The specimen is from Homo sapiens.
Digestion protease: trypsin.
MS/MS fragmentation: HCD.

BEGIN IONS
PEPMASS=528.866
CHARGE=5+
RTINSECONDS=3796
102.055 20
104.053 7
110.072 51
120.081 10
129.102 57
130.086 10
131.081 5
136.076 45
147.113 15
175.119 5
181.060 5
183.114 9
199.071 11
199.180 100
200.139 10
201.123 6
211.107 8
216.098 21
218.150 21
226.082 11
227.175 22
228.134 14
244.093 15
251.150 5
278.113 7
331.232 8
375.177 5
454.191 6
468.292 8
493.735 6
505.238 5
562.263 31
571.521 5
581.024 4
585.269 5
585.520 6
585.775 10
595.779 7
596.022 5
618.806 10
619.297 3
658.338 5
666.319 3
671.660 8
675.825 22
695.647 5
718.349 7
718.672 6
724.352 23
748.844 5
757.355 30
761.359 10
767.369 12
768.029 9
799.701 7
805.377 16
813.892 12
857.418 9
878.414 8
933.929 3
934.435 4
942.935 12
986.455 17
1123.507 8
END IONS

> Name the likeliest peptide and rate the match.
LLNESAKEELYNLHEEMEHLAK (confidence 99%)

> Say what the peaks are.
102.055 [imm E], 104.053 [imm M], 110.072 [imm H], 129.102 [y1-H2O], 130.086 [y1-NH3], 136.076 [imm Y], 147.113 [y1], 199.180 [a2], 200.139 [y2-H2O], 201.123 [y2-NH3], 216.098 [NE-CO internal], 218.150 [y2], 226.082 [NE-H2O internal], 227.175 [b2], 228.134 [LN internal], 244.093 [NE internal], 251.150 [LH internal], 278.113 [YN internal], 331.232 [y3], 375.177 [y9^3], 468.292 [y4], 493.735 [y8^2], 505.238 [y12^3], 562.263 [y9^2], 618.806 [y10^2], 671.660 [y16^3], 675.825 [y11^2], 724.352 [y18^3], 748.844 [y12-NH3^2], 757.355 [y12^2], 767.369 [y19^3], 805.377 [y20^3], 813.892 [y13^2], 857.418 [y7], 878.414 [y14^2], 933.929 [y15-H2O^2], 934.435 [y15-NH3^2], 942.935 [y15^2], 986.455 [y8], 1123.507 [y9]

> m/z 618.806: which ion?
The peak at m/z 618.806 comes from y10^2, that is, the last 10 residues (LHEEMEHLAK), charge 2+.

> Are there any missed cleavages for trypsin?
1 (after K7).

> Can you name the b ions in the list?
b2.